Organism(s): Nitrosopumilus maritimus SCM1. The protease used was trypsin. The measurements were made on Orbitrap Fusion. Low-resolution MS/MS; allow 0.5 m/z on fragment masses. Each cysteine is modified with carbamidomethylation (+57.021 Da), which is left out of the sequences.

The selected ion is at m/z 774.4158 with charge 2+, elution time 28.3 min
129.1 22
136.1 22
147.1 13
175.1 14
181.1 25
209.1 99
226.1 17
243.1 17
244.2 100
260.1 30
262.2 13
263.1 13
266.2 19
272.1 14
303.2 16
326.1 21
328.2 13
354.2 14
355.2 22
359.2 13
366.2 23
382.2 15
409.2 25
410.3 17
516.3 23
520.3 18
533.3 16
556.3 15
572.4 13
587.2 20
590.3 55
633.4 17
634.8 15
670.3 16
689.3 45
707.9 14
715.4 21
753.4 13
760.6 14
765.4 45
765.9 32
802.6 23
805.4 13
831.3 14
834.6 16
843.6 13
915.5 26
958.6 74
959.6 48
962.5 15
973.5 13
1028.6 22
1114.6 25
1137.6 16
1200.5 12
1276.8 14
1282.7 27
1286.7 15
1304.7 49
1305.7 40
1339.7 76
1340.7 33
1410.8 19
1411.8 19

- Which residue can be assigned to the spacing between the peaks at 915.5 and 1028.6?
  The residue mass of leucine or isoleucine (L/I) is 113.1, which matches the gap of 113.1.

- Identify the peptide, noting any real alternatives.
  HAGPAGVPVEIFEPK
Probability: 0.99

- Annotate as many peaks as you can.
  y(1) at 147.1, y(2) at 244.2, y(4) at 520.3, y(5) at 633.4, y(8) at 958.6, y(10) at 1114.6, y(12) at 1282.7, y(13) at 1339.7, y(14) at 1410.8, b(2) at 209.1, b(3) at 266.2, b(7) at 590.3, b(10) at 915.5, b(11) at 1028.6, b(13) at 1304.7, y(1)-H2O at 129.1, y(2)-H2O at 226.1, y(3)-H2O at 355.2, b(7)-H2O at 572.4, b(13)-H2O at 1286.7, a(2) at 181.1, y(13)++ or b(8)-NH3 at 670.3, precursor-H2O++ at 765.4, y(8) M+1 at 959.6, b(13) M+1 at 1305.7, y(13) M+1 at 1340.7, y(14) M+1 at 1411.8

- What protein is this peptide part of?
  DUF2299 domain-containing protein (Nmar_0791, A9A5H6), residues 37 to 51.

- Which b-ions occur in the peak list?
  b2, b3, b7, b10, b11 and b13.

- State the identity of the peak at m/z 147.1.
  The ion y(1) accounts for m/z 147.1: the last residue (K), charge 1+.

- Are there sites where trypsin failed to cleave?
  No missed sites.